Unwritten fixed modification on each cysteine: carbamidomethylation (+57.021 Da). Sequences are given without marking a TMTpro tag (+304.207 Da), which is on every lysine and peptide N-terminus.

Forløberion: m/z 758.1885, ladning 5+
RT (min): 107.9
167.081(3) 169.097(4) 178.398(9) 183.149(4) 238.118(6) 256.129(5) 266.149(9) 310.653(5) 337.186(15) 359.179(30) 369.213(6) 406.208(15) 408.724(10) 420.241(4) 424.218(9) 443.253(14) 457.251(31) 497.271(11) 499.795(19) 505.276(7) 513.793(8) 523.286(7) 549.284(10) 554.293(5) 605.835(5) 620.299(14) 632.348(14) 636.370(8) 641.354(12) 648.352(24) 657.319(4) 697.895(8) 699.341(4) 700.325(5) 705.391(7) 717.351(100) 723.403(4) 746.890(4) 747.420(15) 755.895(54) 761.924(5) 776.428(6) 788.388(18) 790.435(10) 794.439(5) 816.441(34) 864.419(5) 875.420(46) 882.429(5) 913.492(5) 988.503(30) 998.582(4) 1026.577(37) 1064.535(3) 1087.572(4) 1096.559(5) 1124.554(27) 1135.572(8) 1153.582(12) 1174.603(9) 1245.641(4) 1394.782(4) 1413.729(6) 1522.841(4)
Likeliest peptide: DEVVS[Phospho]PLPSALQGPSGSLSAPPAASVISAPPSSSSR
ID confidence: secure, 99%
Molecular formula: C154[13C]7H266N41[15N]2O59P; Monoisotopic mass: 3785.9049 Da; Precursor mass error: +0.3 ppm; Explained intensity: 70%; Bonds covered: 15 of 35; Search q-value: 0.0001; Species: Homo sapiens; Measured neutral mass: 3785.906 Da; Order not fixed by the main ion series: S5-L7, P8-A20, P22-A23, P31-R36
Ions assigned: 620.299 [y6] | 310.653 [y6^2] | 717.351 [y7] | 359.179 [y7^2] | 788.388 [y8] | 875.420 [y9] | 988.503 [y10] | 1087.572 [y11] | 1174.603 [y12] | 1245.641 [y13] | 1413.729 [y15] | 755.895 [y16^2] | 420.241 [b1] | 549.284 [b2] | 648.352 [b3] | 747.420 [b4] | 1124.554 [b7] | 699.341 [y7-18] | 700.325 [y7-17] | 746.890 [y16-18^2] | 816.441 [b5-98] | 913.492 [b6-98] | 1026.577 [b7-98] | 1394.782 [b11-98] | 1522.841 [b12-98] | 1096.559 [a7] | 169.097 [internal-AP] | 238.118 [internal-PSA-18] | 256.129 [internal-PSA] | 266.149 [internal-APP] | 337.186 [internal-APPA] | 369.213 [internal-LPSA] | 424.218 [internal-PPAAS] | 497.271 [internal-PSALQ] | 523.286 [internal-PPAASV] | 554.293 [internal-PSALQG]

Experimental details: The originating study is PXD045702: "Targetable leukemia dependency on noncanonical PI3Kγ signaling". This sample is of Homo sapiens origin. Sample details: extract: phosphopeptide enrichment (Fe-NTA). Enzyme used for proteolysis: trypsin. Mass spectrometer: Orbitrap Fusion Lumos. Fragmentation method: HCD.